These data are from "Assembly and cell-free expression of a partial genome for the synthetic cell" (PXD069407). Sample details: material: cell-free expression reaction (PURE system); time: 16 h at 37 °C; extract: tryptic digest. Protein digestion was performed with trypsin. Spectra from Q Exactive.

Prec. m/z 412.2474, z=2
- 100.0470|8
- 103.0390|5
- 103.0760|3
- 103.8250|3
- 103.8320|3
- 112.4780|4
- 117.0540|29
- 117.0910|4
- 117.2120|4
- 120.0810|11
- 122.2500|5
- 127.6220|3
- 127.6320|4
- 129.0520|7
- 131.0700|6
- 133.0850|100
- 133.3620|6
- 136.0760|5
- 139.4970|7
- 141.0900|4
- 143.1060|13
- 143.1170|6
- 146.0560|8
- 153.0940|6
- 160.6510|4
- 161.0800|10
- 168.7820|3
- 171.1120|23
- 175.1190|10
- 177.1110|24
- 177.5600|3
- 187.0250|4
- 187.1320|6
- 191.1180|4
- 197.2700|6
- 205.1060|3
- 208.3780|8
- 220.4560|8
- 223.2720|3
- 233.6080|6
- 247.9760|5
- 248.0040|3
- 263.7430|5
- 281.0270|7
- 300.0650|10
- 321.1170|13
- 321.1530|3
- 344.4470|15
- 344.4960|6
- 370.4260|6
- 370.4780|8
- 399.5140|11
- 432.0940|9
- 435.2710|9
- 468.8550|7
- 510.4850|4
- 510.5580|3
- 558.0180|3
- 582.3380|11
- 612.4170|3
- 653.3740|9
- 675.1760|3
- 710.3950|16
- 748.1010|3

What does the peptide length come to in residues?
The peptide has 7 residues.

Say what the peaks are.
175.12	y_1
435.27	y_3
582.34	y_4
653.37	y_5
710.40	y_6
171.11	b_2
143.12	a_2
120.08	immonium F

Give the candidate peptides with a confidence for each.
LGAFFIR - 0.90

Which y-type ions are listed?
y1, y3, y4, y5 and y6.

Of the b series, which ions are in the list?
b2.

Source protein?
Glycerol-3-phosphate acyltransferase (plsB, P58130, Escherichia coli), residues 347 to 353.